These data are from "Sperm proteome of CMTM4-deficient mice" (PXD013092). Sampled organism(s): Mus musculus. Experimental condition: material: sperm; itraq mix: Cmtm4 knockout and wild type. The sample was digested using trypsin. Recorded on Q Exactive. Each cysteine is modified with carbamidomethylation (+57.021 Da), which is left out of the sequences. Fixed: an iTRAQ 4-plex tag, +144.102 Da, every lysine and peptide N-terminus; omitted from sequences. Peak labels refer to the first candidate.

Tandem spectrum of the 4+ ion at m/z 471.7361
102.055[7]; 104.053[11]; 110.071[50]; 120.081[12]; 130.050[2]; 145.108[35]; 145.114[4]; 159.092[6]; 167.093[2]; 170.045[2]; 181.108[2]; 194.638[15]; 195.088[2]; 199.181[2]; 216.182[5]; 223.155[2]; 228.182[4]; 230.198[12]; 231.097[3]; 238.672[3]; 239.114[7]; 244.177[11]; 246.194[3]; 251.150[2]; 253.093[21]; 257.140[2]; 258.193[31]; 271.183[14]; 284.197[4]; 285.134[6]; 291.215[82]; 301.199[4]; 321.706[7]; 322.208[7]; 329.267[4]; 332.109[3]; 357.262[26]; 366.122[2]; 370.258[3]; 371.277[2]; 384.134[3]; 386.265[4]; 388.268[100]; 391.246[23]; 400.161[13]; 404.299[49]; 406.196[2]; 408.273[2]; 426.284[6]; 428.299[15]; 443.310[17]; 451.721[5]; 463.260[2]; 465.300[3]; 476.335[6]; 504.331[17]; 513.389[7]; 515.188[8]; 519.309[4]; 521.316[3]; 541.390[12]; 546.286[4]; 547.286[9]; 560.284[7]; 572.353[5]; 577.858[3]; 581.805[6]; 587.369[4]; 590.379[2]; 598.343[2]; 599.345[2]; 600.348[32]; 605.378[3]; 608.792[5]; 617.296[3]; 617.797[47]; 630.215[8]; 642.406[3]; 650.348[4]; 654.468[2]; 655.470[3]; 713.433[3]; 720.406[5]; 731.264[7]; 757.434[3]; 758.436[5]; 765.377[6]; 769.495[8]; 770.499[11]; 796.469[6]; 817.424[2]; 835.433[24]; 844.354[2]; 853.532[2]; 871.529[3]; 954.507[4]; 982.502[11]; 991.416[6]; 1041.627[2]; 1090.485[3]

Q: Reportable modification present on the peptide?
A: Nope.

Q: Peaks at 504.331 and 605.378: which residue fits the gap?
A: The two peaks differ by 101.047; this matches threonine (T), residue mass 101.048.

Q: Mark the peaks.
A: 291.215 [y1 +K] | 388.268 [y2 +P] | 194.638 [y2++] | 519.309 [y3 +M] | 650.348 [y4 +M] | 765.377 [y5 +D] | 451.721 [y6++ +H] | 244.177 [b1 +V] | 391.246 [b2 +F] | 504.331 [b3 +I] | 605.378 [b4 +T] | 720.406 [b5 +D] | 835.433 [b6 +D] | 982.502 [b7 +F] | 560.284 [b8++ +H] | 617.797 [b9++ +D] | 370.258 [y2-H2O] | 587.369 [b4-H2O] | 817.424 [b6-H2O] | 608.792 [b9-H2O++] | 216.182 [a1] | 476.335 [a3] | 954.507 [a7] | 253.093 [internal-HD] | 257.140 [internal-FH-CO] | 285.134 [internal-FH] | 332.109 [internal-TDD] | 384.134 [internal-HDM] | 400.161 [internal-DFH] | 515.188 [internal-DDFH] | 104.053 [immonium M] | 110.071 [immonium H] | 120.081 [immonium F] | 145.108 [cleaved tag]

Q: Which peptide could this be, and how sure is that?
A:
1. VFITDDFHDMMPK (confidence 0.99)

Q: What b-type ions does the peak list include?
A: b1, b2, b3, b4, b5, b6, b7, b8 and b9.

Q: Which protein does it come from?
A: Endoplasmin (Hsp90b1, P08113), residues 416 to 428.

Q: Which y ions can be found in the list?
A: y1, y2, y3, y4, y5 and y6.